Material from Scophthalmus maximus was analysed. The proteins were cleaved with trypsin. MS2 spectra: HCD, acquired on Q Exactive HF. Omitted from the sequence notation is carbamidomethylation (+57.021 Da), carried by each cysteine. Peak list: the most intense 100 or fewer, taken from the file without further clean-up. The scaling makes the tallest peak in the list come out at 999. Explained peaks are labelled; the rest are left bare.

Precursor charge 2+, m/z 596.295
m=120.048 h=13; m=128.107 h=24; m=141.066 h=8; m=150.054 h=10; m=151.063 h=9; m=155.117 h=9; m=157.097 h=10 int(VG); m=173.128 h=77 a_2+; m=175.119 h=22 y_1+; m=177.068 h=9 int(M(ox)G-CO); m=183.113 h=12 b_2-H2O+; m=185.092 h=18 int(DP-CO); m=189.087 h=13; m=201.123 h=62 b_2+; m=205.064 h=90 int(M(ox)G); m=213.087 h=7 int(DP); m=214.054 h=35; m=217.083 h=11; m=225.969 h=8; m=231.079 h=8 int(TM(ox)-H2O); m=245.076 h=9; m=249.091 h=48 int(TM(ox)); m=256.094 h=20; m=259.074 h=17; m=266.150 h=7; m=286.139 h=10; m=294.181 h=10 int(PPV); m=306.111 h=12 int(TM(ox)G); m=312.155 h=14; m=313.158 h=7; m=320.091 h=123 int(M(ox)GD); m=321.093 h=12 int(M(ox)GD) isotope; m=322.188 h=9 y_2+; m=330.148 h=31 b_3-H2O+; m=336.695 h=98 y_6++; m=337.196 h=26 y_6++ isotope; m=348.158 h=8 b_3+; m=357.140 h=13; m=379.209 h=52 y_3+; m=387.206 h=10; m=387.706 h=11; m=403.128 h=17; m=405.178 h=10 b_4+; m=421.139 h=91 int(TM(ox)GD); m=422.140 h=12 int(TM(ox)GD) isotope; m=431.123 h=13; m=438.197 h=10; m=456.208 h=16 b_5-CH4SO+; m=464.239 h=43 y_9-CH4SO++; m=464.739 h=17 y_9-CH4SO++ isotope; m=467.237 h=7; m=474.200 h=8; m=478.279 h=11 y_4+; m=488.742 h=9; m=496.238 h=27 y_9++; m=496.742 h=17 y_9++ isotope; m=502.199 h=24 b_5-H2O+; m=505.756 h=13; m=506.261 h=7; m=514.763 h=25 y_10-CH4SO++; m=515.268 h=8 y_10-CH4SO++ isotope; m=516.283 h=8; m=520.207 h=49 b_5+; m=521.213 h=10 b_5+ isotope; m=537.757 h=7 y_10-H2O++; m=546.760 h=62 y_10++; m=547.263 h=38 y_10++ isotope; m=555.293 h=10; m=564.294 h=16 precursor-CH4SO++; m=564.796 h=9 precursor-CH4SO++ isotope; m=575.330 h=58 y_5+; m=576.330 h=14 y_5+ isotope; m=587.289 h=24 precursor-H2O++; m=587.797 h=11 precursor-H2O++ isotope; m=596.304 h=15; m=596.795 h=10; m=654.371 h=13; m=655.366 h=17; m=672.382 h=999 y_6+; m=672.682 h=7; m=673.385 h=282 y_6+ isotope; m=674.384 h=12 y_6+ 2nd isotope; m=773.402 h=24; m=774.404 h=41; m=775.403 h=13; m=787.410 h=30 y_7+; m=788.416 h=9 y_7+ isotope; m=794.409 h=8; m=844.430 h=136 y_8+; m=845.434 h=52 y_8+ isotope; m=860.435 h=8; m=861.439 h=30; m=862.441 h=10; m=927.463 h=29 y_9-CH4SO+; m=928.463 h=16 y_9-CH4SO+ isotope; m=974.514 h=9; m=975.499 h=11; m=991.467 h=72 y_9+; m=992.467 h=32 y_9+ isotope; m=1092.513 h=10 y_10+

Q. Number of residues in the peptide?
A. Peptide length = 11 residues.

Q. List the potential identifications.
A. VTM(ox)GDPPVGFR
Certainty: 99%

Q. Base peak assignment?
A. Identity of m/z 672.382: y_6+ - the last 6 residues (PPVGFR), charge 1+.

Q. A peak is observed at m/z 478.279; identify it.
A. m/z 478.279 is assigned as y_4+, that is, the last 4 residues (VGFR), charge 1+.

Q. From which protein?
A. Pyruvate carboxylase (SMAX5B_012936, A0A2U9BAD5), residues 86 to 96; number of other genes with the same peptide: 2.

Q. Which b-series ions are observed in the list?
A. b2, b3, b4 and b5.